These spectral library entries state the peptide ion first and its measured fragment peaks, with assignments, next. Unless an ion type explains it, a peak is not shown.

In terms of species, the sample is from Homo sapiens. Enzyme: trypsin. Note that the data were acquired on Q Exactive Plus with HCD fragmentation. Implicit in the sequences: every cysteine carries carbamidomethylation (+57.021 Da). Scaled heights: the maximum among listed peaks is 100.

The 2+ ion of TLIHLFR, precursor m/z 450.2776
m/z 110.07 (I 27) = imm. H
m/z 120.08 (I 10) = imm. F
m/z 158.09 (I 3) = y1-NH3
m/z 175.12 (I 24) = y1
m/z 187.14 (I 100) = a2
m/z 215.14 (I 39) = b2
m/z 223.15 (I 10) = int(IH-CO)
m/z 251.15 (I 25) = int(IH)
m/z 286.67 (I 56) = y4^2
m/z 305.16 (I 4) = y2-NH3
m/z 322.19 (I 16) = y2
m/z 343.21 (I 13) = y5^2
m/z 364.23 (I 10) = int(LIH)
m/z 398.22 (I 3) = int(HLF)
m/z 399.75 (I 3) = y6^2
m/z 418.24 (I 3) = y3-NH3
m/z 435.27 (I 40) = y3
m/z 555.30 (I 6) = y4-NH3
m/z 572.33 (I 71) = y4
m/z 685.41 (I 59) = y5
m/z 798.50 (I 3) = y6
Reliability: 0.99